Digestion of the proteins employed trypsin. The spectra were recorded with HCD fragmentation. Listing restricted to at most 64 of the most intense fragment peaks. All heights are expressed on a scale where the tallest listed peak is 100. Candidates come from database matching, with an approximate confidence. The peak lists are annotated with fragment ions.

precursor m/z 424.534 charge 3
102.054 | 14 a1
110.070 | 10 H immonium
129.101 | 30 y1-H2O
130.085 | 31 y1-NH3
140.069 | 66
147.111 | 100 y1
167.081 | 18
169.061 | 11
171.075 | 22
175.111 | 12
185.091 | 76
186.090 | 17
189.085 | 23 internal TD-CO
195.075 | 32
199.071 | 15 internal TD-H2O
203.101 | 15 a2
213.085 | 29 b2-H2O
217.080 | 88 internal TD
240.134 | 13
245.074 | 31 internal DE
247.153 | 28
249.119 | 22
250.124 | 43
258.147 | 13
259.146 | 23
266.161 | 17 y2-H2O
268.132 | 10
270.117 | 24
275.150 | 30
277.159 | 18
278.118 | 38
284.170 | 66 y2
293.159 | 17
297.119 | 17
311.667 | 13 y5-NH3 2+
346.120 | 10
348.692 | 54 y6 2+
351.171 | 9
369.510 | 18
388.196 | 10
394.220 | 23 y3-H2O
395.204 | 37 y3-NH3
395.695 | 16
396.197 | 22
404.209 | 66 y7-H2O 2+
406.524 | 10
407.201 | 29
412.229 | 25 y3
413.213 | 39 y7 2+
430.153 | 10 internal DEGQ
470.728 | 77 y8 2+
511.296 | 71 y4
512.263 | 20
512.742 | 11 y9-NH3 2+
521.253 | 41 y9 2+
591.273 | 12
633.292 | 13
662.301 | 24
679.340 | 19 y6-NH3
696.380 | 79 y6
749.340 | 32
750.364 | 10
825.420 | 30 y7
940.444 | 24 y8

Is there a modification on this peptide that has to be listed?
None.

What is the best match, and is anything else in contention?
ETTDEGQVQHK (confidence 0.99)

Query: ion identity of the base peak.
Assignment for m/z 147.111: y1, i.e. the last residue (K), charge 1+.